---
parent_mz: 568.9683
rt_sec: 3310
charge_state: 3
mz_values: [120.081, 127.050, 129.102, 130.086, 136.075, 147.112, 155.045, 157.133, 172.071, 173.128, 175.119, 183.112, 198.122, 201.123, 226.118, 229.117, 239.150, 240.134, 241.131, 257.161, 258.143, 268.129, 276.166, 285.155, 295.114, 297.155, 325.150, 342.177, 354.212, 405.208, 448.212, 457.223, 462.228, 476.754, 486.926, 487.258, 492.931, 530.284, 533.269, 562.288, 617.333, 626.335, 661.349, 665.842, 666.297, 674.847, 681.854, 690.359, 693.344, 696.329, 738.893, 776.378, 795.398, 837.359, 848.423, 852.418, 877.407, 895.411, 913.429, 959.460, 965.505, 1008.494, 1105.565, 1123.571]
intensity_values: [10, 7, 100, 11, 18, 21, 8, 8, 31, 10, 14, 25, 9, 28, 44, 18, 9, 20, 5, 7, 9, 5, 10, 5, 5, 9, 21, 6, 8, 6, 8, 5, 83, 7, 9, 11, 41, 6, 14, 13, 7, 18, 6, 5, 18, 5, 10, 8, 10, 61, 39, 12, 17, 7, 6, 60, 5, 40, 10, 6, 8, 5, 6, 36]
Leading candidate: LDPQKPLHDQEKEK (almost certain)
Modifications: none
Formula: C74H121N21O25
Calculated mass: 1703.8842 Da
Bonds covered: 8 of 13
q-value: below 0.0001
Measured neutral mass: 1703.883 Da
Fragment matches: y1-H2O at 129.10 | y12^3+ at 492.93 | y7-H2O at 895.41 | y12^2+ at 738.89 | y9 at 1123.57 | a2 at 201.12 | y1 at 147.11 | b2 at 229.12 | y10^2+ at 626.34 | y9^2+ at 562.29 | y6 at 776.38 | y1-NH3 at 130.09 | y7 at 913.43 | y11-NH3^2+ at 681.85 | y2-H2O at 258.14 | internal-PQK at 354.21 | y7-H2O^2+ at 448.21 | y11^2+ at 690.36 | y10-H2O^2+ at 617.33 | y5 at 661.35 | y9-H2O at 1105.57 | y7^2+ at 457.22 | y8-H2O at 1008.49

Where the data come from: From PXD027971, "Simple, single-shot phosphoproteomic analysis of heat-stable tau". Species listed for the study: Macaca mulatta and Rattus norvegicus. Recorded for this sample: material: dorsolateral prefrontal cortex; time: 25.3 years of age; age group: aged; extract: heat-stable fraction, total lysate (unenriched). Proteins were proteolysed with trypsin. MS/MS acquired on Q Exactive.